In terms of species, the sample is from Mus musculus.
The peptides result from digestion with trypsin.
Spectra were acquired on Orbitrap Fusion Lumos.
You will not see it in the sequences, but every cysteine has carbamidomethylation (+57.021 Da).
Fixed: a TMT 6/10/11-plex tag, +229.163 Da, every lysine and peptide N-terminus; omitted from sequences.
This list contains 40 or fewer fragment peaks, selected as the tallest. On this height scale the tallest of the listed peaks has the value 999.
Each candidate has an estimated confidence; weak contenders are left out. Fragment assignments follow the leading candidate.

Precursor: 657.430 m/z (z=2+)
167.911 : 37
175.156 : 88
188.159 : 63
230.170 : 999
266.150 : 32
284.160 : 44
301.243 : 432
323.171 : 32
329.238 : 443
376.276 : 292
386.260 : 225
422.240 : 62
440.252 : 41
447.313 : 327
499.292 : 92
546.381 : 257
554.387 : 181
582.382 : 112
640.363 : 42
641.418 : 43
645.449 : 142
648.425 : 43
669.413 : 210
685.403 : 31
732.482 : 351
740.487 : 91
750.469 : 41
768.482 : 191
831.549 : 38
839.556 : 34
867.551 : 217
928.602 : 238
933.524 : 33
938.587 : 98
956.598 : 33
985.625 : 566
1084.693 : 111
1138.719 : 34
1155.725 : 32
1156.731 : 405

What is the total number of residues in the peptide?
9 residues in total.

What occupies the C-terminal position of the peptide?
K, lysine.

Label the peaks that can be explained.
ion	m/z
y1	376.28
y2	447.31
y3	546.38
y4	645.45
y5	732.48
y6	831.55
y7	928.60
y8	985.63
b1	329.24
b2	386.26
b4	582.38
b5	669.41
b6	768.48
b7	867.55
b8	938.59
b6-H2O	750.47
a1	301.24
a4	554.39
a5	641.42
a6	740.49
a7	839.56
parent-H2O++	648.43
internal PVS-H2O	266.15
internal PVS	284.16
whole tag	230.17

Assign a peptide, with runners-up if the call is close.
VGPVSVVAK
Confidence: secure

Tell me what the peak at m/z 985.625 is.
m/z: 985.625 | Ion: y8 | Description: the last 8 residues (GPVSVVAK), charge 1+

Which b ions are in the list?
b1, b2, b4, b5, b6, b7 and b8.

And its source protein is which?
Tenascin XB (Tnxb, A0A5F8MPH8), residues 1561 to 1569; it is shared, with other genes numbering 1.

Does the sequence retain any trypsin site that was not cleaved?
No, none.